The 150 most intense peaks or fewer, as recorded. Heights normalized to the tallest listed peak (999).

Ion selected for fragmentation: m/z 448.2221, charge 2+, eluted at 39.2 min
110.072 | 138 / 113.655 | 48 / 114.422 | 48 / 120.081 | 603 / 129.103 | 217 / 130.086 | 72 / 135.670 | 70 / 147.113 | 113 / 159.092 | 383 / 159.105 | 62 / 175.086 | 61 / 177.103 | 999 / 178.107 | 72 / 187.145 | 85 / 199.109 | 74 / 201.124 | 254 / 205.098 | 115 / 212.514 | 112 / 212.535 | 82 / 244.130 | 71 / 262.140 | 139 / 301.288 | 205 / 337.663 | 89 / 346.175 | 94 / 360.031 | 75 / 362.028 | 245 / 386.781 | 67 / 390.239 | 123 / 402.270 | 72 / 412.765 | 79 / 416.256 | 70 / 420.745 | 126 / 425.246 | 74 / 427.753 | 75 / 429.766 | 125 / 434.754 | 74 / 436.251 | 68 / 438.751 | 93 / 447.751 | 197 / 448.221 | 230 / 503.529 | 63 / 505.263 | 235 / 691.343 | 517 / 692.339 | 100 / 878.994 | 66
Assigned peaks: 147.113 = y1+ | 262.140 = y2+ | 390.239 = y3+ | 505.263 = y4+ | 691.343 = y5+ | 346.175 = y5++ | 205.098 = b2+ | 129.103 = y1-H2O+ | 130.086 = y1-NH3+ | 244.130 = y2-H2O+ | 337.663 = y5-NH3++ | 177.103 = a2+ | 448.221 = prec++ | 120.081 = Imm-F | 159.092 = Imm-W | 178.107 = a2+ isotope
ID: GFWDKDK (confident, 99%)
Chemical formula: C42H58N10O12
Calculated mass: 894.4236 Da
Explained intensity: 58%
Bond coverage: 5 of 6
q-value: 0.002
Protein: Hyaluronan and proteoglycan link protein 1 (HAPLN1, P10915)
Position in protein: 239-245
Precursor neutral mass: 894.430 Da
Peptide ends: one end was not made by the enzyme
Order not fixed by the main ion series: G1-F2

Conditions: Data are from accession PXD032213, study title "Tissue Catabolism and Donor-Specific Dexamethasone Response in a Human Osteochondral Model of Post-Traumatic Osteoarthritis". The sample analysed here came from Homo sapiens. Sample conditions: material: articular cartilage; clinical group: normal (Collins grade 0-1); treatment: no treatment; time: 21 days culture; medium: low-glucose phenol red-free DMEM. The digesting enzyme was trypsin. Acquisition details: instrument Q Exactive HF-X, fragmentation HCD.